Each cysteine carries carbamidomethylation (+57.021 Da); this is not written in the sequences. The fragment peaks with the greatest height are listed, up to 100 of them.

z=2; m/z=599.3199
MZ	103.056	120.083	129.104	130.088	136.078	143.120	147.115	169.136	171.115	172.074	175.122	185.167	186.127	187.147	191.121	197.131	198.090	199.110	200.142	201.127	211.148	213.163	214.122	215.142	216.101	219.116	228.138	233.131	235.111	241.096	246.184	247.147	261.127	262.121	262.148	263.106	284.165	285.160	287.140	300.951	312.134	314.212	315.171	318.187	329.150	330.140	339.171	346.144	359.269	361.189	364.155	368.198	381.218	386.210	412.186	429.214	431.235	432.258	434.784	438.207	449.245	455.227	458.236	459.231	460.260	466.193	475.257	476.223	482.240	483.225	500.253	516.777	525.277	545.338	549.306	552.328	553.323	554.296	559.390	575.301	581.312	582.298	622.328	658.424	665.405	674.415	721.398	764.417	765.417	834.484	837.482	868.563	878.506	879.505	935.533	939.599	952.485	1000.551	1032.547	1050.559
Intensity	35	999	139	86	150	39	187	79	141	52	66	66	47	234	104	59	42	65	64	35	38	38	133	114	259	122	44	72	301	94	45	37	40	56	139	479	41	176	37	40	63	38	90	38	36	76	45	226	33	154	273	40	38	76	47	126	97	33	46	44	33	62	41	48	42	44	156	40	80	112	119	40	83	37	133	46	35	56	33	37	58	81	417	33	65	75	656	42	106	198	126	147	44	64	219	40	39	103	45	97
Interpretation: FDTIVFNVDK
Reliability: confident
Calculated mass: 1196.6077 Da
Precursor mass error: +14.6 ppm
Explained intensity: 54%
From protein: Signal peptidase I (lepB, A0A1D2L5Z0)
Residues whose order the peaks leave open: N7-D9
Assigned peaks: 120.083: F immonium | 721.398: y6 | 263.106: b2 | 622.328: y5 | 235.111: a2 | 364.155: b3 | 187.147: internal TI-CO | 346.144: b3-H2O | 935.533: y8 | 834.484: y7 | 147.115: y1 | 475.257: y4 | 361.189: internal VFN | 129.104: y1-H2O | 214.122: internal NV | 215.142: internal TI | 1050.559: y9 | 130.088: y1-NH3 | 185.167: internal IV-CO | 197.131: internal TI-H2O | 262.121: internal FN | 459.231: b4-H2O | 186.127: internal NV-CO | 1032.547: y9-H2O | 460.260: internal VFNV | 458.236: y4-NH3 | 476.223: internal FNVD | 516.777: y9-H2O++ | 213.163: internal IV | 314.212: internal TIV | 247.147: internal VF | 329.150: internal NVD

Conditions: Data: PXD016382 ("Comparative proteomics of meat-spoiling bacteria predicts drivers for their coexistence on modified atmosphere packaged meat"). Sample conditions: material: bacterial cells; medium: meat simulation medium; time: exponential growth phase. Digest: trypsin. Mass spectrometer: Q Exactive HF-X. Fragmentation method: HCD.